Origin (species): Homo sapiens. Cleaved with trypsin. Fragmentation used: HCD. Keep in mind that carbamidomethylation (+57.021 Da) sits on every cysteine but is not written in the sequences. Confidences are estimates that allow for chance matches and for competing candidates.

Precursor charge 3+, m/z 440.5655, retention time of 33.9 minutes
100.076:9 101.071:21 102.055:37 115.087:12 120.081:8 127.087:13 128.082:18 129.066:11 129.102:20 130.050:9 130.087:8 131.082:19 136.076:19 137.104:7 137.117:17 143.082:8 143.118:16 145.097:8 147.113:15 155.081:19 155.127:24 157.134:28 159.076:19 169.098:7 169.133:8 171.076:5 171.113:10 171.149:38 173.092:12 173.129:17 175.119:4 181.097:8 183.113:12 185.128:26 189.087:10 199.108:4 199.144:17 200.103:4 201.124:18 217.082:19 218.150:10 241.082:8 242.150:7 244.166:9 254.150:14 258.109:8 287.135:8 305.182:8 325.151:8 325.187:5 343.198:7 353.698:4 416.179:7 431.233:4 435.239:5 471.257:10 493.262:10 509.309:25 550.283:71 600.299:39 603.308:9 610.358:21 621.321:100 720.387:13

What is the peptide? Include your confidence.
LASAQEVAGSTSAK (prob. 99%)

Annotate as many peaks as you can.
101.071 → imm(Q)
102.055 → imm(E)
129.066 → int AG
129.102 → y1-H2O
130.087 → y1-NH3
131.082 → int AS-CO
143.118 → int VA-CO
147.113 → y1
157.134 → a2
159.076 → int AS
171.076 → int ST-H2O
171.113 → int VA
185.128 → b2
189.087 → int ST
200.103 → int AQ
201.124 → y2-NH3
218.150 → y2
244.166 → a3
254.150 → b3-H2O
258.109 → int QE
287.135 → int SAQ
305.182 → y3
325.187 → b4-H2O
343.198 → b4
416.179 → int SAQE
471.257 → b5
493.262 → y5
550.283 → y6
600.299 → b6
603.308 → y7-H2O
621.321 → y7
720.387 → y8

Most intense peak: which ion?
The annotation at m/z 621.321 is y7, which stands for the last 7 residues (AGSTSAK), charge 1+.

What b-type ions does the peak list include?
b2, b4, b5 and b6.

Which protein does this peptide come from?
UPF0688 protein C1orf174 (C1orf174, Q8IYL3), residues 26 to 39.